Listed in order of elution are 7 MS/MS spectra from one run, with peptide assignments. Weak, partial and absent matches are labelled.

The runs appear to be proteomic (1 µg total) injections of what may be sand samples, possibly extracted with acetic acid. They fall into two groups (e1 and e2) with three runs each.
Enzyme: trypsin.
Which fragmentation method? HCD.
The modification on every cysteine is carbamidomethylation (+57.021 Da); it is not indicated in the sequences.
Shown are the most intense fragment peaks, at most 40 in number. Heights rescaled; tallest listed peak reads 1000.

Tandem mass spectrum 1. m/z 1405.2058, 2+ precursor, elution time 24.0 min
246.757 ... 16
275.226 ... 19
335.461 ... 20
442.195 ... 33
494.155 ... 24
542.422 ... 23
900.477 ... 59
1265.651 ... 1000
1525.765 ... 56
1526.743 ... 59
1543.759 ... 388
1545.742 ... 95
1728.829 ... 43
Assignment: unassigned

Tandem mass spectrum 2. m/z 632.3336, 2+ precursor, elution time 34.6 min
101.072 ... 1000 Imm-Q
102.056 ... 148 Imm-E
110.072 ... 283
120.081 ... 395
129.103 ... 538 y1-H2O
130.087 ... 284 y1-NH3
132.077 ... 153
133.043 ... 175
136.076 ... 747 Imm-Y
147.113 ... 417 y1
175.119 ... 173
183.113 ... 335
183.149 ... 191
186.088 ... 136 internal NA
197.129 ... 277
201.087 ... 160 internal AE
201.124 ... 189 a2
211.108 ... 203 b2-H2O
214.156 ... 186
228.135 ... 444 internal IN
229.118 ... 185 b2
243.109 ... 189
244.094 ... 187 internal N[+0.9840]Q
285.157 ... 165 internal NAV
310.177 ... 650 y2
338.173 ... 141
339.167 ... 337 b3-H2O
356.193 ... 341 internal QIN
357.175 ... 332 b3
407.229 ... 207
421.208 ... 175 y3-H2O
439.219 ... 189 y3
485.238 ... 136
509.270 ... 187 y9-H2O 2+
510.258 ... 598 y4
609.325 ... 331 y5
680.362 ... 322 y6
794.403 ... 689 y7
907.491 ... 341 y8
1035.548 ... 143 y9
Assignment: LN[+0.9840]QINAVAEYK
Match probability: 60%
Other candidates: LNQINAVAEYK selected as M+1 (25%); LNQ[+0.9840]INAVAEYK (15%)

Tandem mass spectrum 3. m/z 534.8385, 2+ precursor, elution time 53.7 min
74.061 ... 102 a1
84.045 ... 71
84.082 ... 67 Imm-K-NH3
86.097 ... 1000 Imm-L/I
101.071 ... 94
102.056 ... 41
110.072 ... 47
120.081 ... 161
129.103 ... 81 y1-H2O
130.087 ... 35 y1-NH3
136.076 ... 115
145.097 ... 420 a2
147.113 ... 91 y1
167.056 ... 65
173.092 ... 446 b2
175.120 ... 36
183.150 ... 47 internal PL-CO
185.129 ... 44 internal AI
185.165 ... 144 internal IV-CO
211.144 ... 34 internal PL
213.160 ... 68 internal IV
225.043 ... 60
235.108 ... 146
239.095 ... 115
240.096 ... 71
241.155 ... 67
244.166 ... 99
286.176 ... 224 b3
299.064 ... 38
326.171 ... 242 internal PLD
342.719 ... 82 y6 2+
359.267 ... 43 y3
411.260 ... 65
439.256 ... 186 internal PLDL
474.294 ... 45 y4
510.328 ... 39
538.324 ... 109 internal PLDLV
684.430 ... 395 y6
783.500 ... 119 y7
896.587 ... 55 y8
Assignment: TAIVPLDLVK
Match probability: 99%
Precursor error: +3.2 ppm; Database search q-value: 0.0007

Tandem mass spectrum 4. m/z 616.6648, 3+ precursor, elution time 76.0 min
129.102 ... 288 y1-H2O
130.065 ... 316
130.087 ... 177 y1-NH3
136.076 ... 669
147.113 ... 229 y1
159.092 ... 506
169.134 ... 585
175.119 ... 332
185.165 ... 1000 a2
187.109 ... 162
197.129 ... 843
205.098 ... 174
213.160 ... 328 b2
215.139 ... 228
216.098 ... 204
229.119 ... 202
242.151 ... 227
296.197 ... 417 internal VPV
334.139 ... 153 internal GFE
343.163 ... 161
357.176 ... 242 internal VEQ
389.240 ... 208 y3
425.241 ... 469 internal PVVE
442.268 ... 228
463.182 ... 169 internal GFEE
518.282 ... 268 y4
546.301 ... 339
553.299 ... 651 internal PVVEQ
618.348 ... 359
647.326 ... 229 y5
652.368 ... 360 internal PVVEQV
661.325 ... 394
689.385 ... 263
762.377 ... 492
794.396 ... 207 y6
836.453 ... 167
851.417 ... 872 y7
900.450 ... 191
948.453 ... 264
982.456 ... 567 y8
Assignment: IVPVVEQVMGFEELEK selected as M+2
Match probability: 99%
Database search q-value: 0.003

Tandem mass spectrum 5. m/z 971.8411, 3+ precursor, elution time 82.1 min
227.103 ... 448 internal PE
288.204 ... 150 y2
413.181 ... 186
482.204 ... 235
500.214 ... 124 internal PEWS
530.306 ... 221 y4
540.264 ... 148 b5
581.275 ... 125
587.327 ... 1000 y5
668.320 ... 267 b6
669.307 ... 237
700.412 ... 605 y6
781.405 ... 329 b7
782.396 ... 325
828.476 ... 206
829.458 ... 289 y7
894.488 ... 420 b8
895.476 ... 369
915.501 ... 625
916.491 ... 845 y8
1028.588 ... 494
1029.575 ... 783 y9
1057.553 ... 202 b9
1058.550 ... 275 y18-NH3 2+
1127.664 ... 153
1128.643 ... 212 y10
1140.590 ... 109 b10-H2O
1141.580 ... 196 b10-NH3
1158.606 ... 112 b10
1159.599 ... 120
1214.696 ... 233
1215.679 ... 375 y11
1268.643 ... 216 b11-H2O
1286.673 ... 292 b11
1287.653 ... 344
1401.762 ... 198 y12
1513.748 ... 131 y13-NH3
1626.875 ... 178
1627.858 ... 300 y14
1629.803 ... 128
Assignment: MSALHQIIYTQPEWSVLSQ[+0.9840]IGNQLR
Match probability: 90%
Precursor error: +5.5 ppm; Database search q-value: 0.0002

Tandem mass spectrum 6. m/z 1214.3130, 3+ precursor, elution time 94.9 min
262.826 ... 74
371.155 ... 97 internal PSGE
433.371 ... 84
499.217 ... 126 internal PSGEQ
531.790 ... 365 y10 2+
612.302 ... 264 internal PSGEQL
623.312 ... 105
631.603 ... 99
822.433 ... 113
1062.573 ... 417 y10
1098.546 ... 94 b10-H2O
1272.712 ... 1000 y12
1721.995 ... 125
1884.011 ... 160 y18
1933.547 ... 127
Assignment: TLGVETSLWELGQQTLPSGEQLPLPPAVFGVYGR selected as M+1
Match probability: 60%

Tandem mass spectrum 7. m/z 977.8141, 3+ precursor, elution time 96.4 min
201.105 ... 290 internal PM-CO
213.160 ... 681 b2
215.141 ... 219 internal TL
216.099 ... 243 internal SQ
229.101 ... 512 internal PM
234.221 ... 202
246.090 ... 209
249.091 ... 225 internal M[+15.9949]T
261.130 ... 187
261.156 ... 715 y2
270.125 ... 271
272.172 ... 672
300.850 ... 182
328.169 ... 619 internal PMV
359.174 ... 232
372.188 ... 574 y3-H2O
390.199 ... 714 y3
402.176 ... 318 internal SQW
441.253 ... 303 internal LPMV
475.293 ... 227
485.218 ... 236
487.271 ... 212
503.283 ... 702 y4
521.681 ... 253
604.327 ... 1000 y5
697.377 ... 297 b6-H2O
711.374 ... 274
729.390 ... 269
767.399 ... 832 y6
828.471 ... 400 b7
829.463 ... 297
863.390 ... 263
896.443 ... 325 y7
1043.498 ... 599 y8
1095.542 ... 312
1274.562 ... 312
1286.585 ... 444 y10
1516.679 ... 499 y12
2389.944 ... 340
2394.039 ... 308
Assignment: VLSQWTLPMVLM[+15.9949]TEQDFEYTLENK
Match probability: 50%
Other candidates: VLSQWTLPM[+15.9949]VLMTEQDFEYTLENK (35%)
The fragments leave the site open.